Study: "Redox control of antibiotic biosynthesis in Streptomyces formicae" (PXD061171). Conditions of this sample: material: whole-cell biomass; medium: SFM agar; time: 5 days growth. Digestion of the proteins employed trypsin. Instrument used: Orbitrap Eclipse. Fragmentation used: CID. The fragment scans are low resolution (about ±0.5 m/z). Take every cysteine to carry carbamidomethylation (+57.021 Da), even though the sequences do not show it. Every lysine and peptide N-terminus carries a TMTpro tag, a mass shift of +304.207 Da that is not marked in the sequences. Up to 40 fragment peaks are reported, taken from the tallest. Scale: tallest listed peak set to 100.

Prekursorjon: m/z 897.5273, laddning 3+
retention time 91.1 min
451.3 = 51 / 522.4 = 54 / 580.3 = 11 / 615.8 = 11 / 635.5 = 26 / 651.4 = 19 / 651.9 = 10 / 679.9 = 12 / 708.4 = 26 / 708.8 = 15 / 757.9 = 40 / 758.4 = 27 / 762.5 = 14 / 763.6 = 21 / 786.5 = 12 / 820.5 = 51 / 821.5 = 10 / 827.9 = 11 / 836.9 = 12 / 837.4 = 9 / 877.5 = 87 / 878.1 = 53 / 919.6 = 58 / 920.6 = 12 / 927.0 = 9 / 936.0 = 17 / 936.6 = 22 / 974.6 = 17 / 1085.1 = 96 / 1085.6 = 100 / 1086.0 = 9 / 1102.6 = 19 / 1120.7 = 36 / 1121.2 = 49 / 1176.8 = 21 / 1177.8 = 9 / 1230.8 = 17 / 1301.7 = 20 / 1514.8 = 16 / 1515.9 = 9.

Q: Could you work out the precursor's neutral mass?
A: (m/z − 1.00728) × 3 = 2689.560 Da.

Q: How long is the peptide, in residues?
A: It contains 23 residues.

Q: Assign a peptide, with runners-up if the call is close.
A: AGETVLVQGAAGGVGTVVGQLAK
Match confidence: 0.99

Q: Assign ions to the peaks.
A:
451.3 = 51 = y1 / 522.4 = 54 = y2 / 580.3 = 11 = none / 615.8 = 11 = none / 635.5 = 26 = y3 / 651.4 = 19 = b11++ / 651.9 = 10 = none / 679.9 = 12 = b12++ / 708.4 = 26 = b13++ / 708.8 = 15 = none / 757.9 = 40 = b14++ / 758.4 = 27 = none / 762.5 = 14 = b5 / 763.6 = 21 = y4 / 786.5 = 12 = none / 820.5 = 51 = y5 / 821.5 = 10 = y5 iso1 / 827.9 = 11 = none / 836.9 = 12 = b16++ / 837.4 = 9 = none / 877.5 = 87 = b17-H2O++ / 878.1 = 53 = none / 919.6 = 58 = y6 / 920.6 = 12 = y6 iso1 / 927.0 = 9 = b18-H2O++ / 936.0 = 17 = b18++ / 936.6 = 22 = none / 974.6 = 17 = b7 / 1085.1 = 96 = b21++ / 1085.6 = 100 = none / 1086.0 = 9 = none / 1102.6 = 19 = b8 / 1120.7 = 36 = b22++ / 1121.2 = 49 = none / 1176.8 = 21 = y9 / 1177.8 = 9 = y9 iso1 / 1230.8 = 17 = b10 / 1301.7 = 20 = b11 / 1514.8 = 16 = b14 / 1515.9 = 9 = b14 iso1.

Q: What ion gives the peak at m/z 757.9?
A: m/z 757.9, ion b14++, the first 14 residues (AGETVLVQGAAGGV), charge 2+.

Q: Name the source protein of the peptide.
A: Quinone oxidoreductase (KY5_4594c, A0A291QDC8), residues 138 to 160.